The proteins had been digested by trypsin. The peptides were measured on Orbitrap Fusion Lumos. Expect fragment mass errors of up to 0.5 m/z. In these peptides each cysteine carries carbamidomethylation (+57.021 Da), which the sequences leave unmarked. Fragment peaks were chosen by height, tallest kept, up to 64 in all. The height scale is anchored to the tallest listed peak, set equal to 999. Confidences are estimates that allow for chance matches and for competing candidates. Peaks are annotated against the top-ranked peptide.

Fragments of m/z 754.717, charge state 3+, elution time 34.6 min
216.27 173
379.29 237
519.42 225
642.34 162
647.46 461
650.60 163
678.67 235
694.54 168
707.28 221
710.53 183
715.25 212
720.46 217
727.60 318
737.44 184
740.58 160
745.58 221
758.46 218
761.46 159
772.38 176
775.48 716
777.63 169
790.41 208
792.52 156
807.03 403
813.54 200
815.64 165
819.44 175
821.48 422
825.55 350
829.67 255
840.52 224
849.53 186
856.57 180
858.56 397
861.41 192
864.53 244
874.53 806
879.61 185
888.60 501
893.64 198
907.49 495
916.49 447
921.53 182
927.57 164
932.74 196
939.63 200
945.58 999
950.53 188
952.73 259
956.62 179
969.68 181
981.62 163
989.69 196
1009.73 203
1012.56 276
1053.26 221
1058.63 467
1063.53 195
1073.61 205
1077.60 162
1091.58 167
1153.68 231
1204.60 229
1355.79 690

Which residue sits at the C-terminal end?
It is arginine (R).

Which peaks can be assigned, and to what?
216.27 = b2, 379.29 = b3, 519.42 = y5, 647.46 = y6, 650.60 = b13-18^2+, 678.67 = y13^2+, 758.46 = y7-17, 775.48 = y7, 790.41 = b8-18, 874.53 = y8, 907.49 = b9, 927.57 = y9-18, 945.58 = y9, 956.62 = b19-18^2+, 1058.63 = y10, 1073.61 = b11-18, 1091.58 = b11, 1153.68 = y11-18, 1204.60 = b12, 1355.79 = y13

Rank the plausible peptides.
SQYVEGSGVPSLIAVQQDATGR 99%